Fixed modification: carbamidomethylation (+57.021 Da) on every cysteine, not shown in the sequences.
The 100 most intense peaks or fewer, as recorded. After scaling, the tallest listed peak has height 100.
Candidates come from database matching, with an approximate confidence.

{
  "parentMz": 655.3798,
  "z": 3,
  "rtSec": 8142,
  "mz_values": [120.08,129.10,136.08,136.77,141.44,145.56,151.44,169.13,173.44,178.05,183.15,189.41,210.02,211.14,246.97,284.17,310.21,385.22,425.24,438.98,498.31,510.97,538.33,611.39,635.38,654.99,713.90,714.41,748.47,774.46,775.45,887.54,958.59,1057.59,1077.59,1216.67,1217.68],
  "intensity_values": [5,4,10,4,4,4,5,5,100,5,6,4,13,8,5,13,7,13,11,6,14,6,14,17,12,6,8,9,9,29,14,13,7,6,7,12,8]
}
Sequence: LPVIDPISGNALYILTHK (very strong)
Mods: none
Chemical formula: C92H150N22O25
Calculated monoisotopic mass: 1963.1142 Da
Mass error: +1.7 ppm
Intensity explained: 57%
Protein: 5'-AMP-activated protein kinase subunit gamma-2 (Prkag2, Q91WG5)
Location: 382-399
Precursor neutral mass: 1963.118 Da
Order not shown by the fragments: L1-P2, I4-D5, S8-N10, H17-K18
Identified fragments:
  136.08 imm. Y
  183.15 a2
  211.14 b2
  284.17 y2
  310.21 b3
  385.22 y3
  425.24 internal PVID
  498.31 y4
  538.33 b5
  611.39 y5
  635.38 b6
  713.90 y13 2+
  714.41 y13 2+ isotope
  748.47 b7
  774.46 y6
  775.45 y6 isotope
  887.54 y7
  958.59 y8
  1077.59 b11
  1216.67 y11
  1217.68 y11 isotope

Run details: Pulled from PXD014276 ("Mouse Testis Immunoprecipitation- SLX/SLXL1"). Sample species: Mus musculus. Conditions of this sample: material: testis lysate; treatment: SLX/SLXL1 antibody immunoprecipitation. Proteolysis: trypsin. Fragmentation method: HCD.